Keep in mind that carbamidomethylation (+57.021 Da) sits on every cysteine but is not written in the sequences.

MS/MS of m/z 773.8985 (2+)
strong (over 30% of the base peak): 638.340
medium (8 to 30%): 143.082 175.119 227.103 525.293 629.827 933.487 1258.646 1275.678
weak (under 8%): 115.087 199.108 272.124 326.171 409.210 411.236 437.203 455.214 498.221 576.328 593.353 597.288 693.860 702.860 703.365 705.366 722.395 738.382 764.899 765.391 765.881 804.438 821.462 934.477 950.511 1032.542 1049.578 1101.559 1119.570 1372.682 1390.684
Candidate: AAEPEVEVEVYRR
Assignment confidence: 99%
Monoisotopic mass: 1545.7787 Da | Error: +2.4 ppm | Share of listed intensity explained: 92% | Cleavages seen: 9 of 12 | Protein: Uncharacterized protein KIAA0930 (KIAA0930, Q6ICG6) | Position in protein: 73-85 | Species: Homo sapiens
Peaks accounted for: 115.087: a2, 143.082: b2, 175.119: y1, 199.108: int EP-CO, 227.103: int EP, 272.124: b3, 326.171: int PEV, 411.236: y6++, 455.214: int EPEV, 498.221: b5, 525.293: y8++, 576.328: y4-NH3, 593.353: y4, 597.288: b6, 629.827: y10-NH3++, 638.340: y10++, 693.860: y11-H2O++, 702.860: y11++, 703.365: y11++ iso1, 705.366: y5-NH3, 722.395: y5, 738.382: y12++, 764.899: parent-H2O++, 765.391: parent-NH3++, 804.438: y6-NH3, 821.462: y6, 933.487: y7-NH3, 950.511: y7, 1032.542: y8-NH3, 1049.578: y8, 1258.646: y10-NH3, 1275.678: y10, 1372.682: b12

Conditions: Sample species: Homo sapiens. Proteolysis: trypsin. Fragment ions were generated by HCD.